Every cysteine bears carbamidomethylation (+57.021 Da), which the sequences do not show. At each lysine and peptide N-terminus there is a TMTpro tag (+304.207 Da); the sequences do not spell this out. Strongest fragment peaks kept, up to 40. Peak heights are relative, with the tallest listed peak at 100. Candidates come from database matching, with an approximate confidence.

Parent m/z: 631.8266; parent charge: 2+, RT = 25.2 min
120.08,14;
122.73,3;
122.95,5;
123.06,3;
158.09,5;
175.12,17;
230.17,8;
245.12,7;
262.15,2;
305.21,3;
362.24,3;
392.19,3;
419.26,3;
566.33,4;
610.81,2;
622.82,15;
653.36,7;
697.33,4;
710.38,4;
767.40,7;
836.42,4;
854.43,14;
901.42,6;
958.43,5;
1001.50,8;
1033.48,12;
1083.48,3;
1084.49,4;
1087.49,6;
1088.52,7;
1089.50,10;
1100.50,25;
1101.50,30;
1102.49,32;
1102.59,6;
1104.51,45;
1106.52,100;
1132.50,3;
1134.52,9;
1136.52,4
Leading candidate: GGFSGGSFSR (99%)
PTMs: only the fixed ones
Molecular formula: C49[13C]7H84N14[15N]2O17
Monoisotopic mass: 1261.6376 Da
Precursor error: +0.8 ppm
Intensity explained: 29%
Bonds covered: 9 of 9
Neutral mass: 1261.639 Da
Specificity: one end was not made by the enzyme
Residues whose order the peaks leave open: none
Labelled peaks:
120.08,14 (Imm-F);
122.73,3 (?);
122.95,5 (?);
123.06,3 (?);
158.09,5 (y1-17);
175.12,17 (y1);
230.17,8 (?);
245.12,7 (y2-17);
262.15,2 (y2);
305.21,3 (whole tag);
362.24,3 (b1);
392.19,3 (y3-17);
419.26,3 (b2);
566.33,4 (b3);
610.81,2 (?);
622.82,15 (parent-18^2);
653.36,7 (b4);
697.33,4 (y7);
710.38,4 (b5);
767.40,7 (b6);
836.42,4 (b7-18);
854.43,14 (b7);
901.42,6 (y9);
958.43,5 (?);
1001.50,8 (b8);
1033.48,12 (?);
1083.48,3 (?);
1084.49,4 (?);
1087.49,6 (?);
1088.52,7 (?);
1089.50,10 (?);
1100.50,25 (?);
1101.50,30 (?);
1102.49,32 (?);
1102.59,6 (?);
1104.51,45 (?);
1106.52,100 (?);
1132.50,3 (?);
1134.52,9 (?);
1136.52,4 (?)

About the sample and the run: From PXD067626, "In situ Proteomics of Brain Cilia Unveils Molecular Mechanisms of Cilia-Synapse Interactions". Sample species: Mus musculus. Conditions of this sample: extract: streptavidin-enriched biotinylated proteins; fraction: fraction 9. The protein sample was treated with trypsin for digestion. The technique used to fragment the peptides was HCD.